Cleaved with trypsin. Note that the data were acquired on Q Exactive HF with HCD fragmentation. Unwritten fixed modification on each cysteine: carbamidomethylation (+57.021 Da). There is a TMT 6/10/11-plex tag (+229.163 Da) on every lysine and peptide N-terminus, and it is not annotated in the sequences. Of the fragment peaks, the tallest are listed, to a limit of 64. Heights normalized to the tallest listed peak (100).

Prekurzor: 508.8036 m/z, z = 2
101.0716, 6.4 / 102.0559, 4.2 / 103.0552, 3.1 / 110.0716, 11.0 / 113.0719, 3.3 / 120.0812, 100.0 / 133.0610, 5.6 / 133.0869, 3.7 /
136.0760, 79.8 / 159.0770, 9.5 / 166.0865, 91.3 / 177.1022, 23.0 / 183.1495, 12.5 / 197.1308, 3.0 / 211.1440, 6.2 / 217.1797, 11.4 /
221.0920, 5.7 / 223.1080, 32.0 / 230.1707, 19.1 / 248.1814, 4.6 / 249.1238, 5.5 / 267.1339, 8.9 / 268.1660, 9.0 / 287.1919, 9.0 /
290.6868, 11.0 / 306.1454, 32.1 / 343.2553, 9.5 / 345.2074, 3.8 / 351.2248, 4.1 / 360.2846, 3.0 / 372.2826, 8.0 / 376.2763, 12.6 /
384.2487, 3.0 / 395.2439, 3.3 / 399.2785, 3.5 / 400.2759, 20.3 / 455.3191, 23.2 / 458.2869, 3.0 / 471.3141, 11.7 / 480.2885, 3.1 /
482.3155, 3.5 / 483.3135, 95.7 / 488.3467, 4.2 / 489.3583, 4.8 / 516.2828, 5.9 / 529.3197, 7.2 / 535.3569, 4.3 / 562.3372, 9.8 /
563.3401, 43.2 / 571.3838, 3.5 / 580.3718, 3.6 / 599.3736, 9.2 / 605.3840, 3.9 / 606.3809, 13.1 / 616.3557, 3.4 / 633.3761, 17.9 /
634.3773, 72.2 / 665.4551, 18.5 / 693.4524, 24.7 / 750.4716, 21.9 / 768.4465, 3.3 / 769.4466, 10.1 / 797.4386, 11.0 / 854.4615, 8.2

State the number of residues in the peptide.
Number of residues: 8.

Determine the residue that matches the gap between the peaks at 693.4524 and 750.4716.
A difference of 57.0192 is observed; it matches glycine (G), residue mass 57.0215.

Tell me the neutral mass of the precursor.
Subtract 1.00728 from the m/z and multiply the result by 2: 1015.593 Da.

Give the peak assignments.
  120.0812 imm F
  159.0770 GT internal
  166.0865 y1
  183.1495 PL-CO internal
  197.1308 PV internal
  211.1440 PL internal
  230.1707 tag ion
  249.1238 y2-H2O
  267.1339 y2
  268.1660 PLG internal
  287.1919 b1
  306.1454 y3-H2O
  384.2487 b2
  455.3191 a3
  483.3135 b3
  516.2828 y5-H2O
  580.3718 b4
  665.4551 a5
  693.4524 b5
  750.4716 b6

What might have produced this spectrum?
1. GPVPLGTF, near certain, 99%